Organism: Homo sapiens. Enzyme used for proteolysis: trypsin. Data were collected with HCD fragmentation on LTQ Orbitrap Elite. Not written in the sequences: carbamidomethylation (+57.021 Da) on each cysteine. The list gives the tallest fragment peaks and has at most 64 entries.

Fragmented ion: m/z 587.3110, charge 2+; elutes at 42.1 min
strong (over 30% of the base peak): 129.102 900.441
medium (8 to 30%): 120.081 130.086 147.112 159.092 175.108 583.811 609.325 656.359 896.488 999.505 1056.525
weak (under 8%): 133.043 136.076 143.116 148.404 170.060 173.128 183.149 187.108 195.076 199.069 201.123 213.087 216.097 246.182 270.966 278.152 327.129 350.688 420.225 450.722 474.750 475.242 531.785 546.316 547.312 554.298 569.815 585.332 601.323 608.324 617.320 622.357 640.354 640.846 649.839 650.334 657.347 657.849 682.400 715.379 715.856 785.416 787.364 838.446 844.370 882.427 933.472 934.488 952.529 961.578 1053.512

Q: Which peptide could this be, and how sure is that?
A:
* ISRVEAEDVGV 99%

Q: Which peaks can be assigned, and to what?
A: 175.108 y2; 201.123 b2; 585.332 b5; 785.416 b7; 900.441 b8; 450.722 b8²⁺; 999.505 b9; 1056.525 b10; 882.427 b8-H2O; 173.128 a2

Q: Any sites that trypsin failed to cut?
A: The peptide has 1, after R3.